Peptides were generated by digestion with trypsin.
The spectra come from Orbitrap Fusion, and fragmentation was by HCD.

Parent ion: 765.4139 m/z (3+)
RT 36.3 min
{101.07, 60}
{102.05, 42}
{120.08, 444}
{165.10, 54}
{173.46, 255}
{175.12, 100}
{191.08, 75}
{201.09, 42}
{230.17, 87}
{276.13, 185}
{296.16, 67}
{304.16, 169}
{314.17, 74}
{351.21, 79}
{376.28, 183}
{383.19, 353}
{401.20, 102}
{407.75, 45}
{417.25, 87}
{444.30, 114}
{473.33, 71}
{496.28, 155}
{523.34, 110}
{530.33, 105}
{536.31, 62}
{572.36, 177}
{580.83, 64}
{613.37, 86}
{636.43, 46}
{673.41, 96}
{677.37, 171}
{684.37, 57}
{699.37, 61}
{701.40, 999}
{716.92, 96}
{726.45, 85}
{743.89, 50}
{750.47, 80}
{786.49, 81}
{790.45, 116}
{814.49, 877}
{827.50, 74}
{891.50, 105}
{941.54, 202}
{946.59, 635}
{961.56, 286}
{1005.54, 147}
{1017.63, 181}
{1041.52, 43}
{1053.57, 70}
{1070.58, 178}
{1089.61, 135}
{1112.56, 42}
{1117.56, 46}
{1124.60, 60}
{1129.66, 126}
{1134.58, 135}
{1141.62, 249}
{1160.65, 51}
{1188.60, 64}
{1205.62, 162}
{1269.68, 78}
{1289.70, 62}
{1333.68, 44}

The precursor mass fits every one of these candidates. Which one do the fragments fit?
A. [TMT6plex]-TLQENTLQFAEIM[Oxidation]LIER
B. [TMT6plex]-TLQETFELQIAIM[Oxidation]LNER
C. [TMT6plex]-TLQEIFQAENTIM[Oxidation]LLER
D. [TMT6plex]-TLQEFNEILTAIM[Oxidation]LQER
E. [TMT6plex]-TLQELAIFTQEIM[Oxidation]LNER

Best fit: C

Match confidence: high
Explained peaks: 701.40 (b_4) | 814.49 (b_5) | 120.08 (immonium F) | 961.56 (b_6) | 1141.62 (y_10-CH4SO) | 941.54 (y_8-CH4SO) | 276.13 (int(FQ)) | 1070.58 (y_9-CH4SO) | 572.36 (b_3) | 677.37 (y_5) | 304.16 (y_2) | 1205.62 (y_10) | 1005.54 (y_8) | 1134.58 (y_9) | 1089.61 (b_7) | 790.45 (y_6) | 444.30 (b_2) | 891.50 (y_7) | 530.33 (y_4) | 175.12 (y_1) | 673.41 (a_4) | 230.17 (tag ion) | 417.25 (y_3) | 613.37 (y_5-CH4SO) | 726.45 (y_6-CH4SO) | 786.49 (a_5) | 1269.68 (y_11-CH4SO) | 827.50 (y_7-CH4SO) | 1188.60 (y_10-NH3) | 1289.70 (b_9) | 101.07 (immonium Q) | 684.37 (b_4-NH3) | 1160.65 (b_8) | 1117.56 (y_9-NH3) | 1333.68 (y_11) | 201.09 (int(AE)) | 102.05 (immonium E)